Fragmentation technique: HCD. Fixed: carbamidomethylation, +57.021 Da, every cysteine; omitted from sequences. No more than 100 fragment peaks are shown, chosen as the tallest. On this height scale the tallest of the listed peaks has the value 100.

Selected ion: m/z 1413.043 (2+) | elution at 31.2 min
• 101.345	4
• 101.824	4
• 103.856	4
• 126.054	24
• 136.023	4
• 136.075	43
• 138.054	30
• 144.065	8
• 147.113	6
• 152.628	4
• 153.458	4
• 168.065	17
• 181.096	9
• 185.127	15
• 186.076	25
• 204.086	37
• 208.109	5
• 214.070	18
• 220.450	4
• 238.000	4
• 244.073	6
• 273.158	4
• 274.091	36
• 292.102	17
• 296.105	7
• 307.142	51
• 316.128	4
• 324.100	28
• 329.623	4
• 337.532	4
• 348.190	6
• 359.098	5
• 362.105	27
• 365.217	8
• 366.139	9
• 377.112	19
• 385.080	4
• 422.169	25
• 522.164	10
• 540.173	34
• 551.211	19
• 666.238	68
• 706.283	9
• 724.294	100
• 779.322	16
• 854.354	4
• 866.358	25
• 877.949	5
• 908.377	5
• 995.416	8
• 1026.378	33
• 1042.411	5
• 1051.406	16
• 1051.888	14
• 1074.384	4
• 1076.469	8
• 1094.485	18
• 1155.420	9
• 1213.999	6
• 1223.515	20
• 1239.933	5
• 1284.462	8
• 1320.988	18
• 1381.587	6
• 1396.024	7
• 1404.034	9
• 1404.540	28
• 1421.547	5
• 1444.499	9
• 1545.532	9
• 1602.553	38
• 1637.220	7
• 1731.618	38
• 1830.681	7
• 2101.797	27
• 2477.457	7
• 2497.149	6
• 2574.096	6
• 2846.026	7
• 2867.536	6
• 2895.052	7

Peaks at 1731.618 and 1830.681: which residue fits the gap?
The spacing of 99.063 matches valine (V), whose residue mass is 99.068.

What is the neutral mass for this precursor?
It comes to 2824.071 Da, via (m/z − 1.00728) × 2.

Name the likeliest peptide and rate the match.
LAYCTDPSSVEGTCEECSIDEDCK (confidence 99%)

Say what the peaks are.
- 136.075: imm. Y
- 147.113: y1
- 185.127: b2
- 296.105: YC-28 internal
- 307.142: y2
- 324.100: YC internal
- 348.190: b3
- 359.098: CTD-18 internal
- 377.112: CTD internal
- 422.169: y3
- 540.173: YCTD internal
- 551.211: y4
- 666.238: y5
- 706.283: b6-18
- 724.294: b6
- 779.322: y6
- 866.358: y7
- 908.377: b8
- 995.416: b9
- 1026.378: y8
- 1042.411: y18-18^2
- 1051.406: y18^2
- 1076.469: b10-18
- 1094.485: b10
- 1155.420: y9
- 1223.515: b11
- 1284.462: y10
- 1320.988: y22^2
- 1381.587: b13
- 1404.034: precursor-18^2
- 1404.540: precursor-17^2
- 1444.499: y11
- 1545.532: y12
- 1602.553: y13
- 1731.618: y14
- 1830.681: y15
- 2101.797: y18

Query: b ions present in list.
b2, b3, b6, b8, b9, b10, b11 and b13.